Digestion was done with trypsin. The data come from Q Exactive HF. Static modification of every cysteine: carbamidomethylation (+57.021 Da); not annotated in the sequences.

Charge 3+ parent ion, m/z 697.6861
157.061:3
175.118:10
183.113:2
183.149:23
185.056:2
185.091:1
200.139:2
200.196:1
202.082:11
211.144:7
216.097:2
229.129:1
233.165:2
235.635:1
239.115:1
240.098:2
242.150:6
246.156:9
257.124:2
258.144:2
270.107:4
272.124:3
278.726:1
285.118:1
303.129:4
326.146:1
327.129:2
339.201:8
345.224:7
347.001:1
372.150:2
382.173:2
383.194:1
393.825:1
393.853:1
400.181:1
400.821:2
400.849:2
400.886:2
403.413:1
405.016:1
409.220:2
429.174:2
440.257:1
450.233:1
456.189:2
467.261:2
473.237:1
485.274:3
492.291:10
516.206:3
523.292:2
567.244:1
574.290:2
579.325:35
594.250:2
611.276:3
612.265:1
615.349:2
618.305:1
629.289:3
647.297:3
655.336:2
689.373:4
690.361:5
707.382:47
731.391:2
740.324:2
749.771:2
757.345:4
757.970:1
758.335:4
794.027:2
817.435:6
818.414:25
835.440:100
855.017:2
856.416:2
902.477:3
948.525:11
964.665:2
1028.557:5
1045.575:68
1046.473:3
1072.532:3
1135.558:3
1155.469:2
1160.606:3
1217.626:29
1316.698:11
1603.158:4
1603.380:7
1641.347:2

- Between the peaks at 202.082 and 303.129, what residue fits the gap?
  Difference 101.047, in line with threonine (T) (residue mass 101.048).

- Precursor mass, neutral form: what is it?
  Taking the proton mass 1.00728 off the m/z and then multiplying by 3 gives 2090.036 Da.

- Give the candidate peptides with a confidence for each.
  * SNTSGSLQVGDPIQQSFVAR: very high, 99%

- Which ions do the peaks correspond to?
  175.12 -> y1, 246.16 -> y2, 345.22 -> y3, 492.29 -> y4, 579.33 -> y5, 707.38 -> y6, 835.44 -> y7, 948.53 -> y8, 1045.58 -> y9, 523.29 -> y9++, 1160.61 -> y10, 1217.63 -> y11, 1316.70 -> y12, 202.08 -> b2, 303.13 -> b3, 647.30 -> b7, 1046.47 -> b11, 229.13 -> y2-NH3, 689.37 -> y6-H2O, 690.36 -> y6-NH3, 817.44 -> y7-H2O, 818.41 -> y7-NH3, 409.22 -> y7-H2O++, 1028.56 -> y9-NH3, 185.06 -> b2-NH3, 285.12 -> b3-H2O, 372.15 -> b4-H2O, 429.17 -> b5-H2O, 516.21 -> b6-H2O, 629.29 -> b7-H2O, 757.35 -> b8-H2O, 758.34 -> b8-NH3, 856.42 -> b9-H2O, 183.15 -> int PI-CO, 211.14 -> int PI, 216.10 -> int NT, 242.15 -> int LQ, 257.12 -> int QQ, 258.14 -> int GSL, 270.11 -> int GDP, 272.12 -> int VGD, 339.20 -> int PIQ, 383.19 -> int GDPI, 400.18 -> int QVGD, 467.26 -> int PIQQ

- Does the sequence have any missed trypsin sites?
  No, none.

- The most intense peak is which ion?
  The peak at m/z 835.440 is the ion y7, which here means the last 7 residues (QQSFVAR), charge 1+.

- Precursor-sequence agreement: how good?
  m/z calculated: 697.6870. Resulting error: -1.3 ppm.

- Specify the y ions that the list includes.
  y1, y2, y3, y4, y5, y6, y7, y8, y9, y10, y11 and y12.